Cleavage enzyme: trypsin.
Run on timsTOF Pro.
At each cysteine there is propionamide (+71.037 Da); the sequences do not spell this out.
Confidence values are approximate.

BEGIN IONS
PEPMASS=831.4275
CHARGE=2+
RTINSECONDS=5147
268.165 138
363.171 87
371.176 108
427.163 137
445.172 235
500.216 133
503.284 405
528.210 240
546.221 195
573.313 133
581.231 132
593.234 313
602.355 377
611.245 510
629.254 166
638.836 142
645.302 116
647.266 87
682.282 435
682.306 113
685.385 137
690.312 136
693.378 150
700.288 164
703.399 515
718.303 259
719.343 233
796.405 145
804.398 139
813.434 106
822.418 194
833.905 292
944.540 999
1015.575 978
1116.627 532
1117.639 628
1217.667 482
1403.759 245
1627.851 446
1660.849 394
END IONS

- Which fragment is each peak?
  503.284 y5+
602.355 y6+
703.399 y7+
944.540 y9+
1015.575 y10+
1116.627 y11+
1217.667 y12+
1403.759 y13+
445.172 b3+
546.221 b4+
647.266 b5+
718.303 b6+
685.385 y7-H2O+
813.434 y8-H2O+
693.378 y13-H2O++
427.163 b3-H2O+
528.210 b4-H2O+
629.254 b5-H2O+
700.288 b6-H2O+
690.312 a6+
822.418 p-H2O++
1117.639 y11+ isotope

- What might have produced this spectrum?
  EEWTTAIQTVADGLK
Estimated confidence: 99%

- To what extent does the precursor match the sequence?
  We calculate m/z 831.4227, so the error is +5.8 ppm.

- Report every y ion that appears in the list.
  y5, y6, y7, y9, y10, y11, y12 and y13.

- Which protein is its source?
  RAC-alpha serine/threonine-protein kinase (AKT1, P31749), residues 97 to 111.

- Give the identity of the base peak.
  m/z: 944.540 | Ion: y9+ | Description: the last 9 residues (IQTVADGLK), charge 1+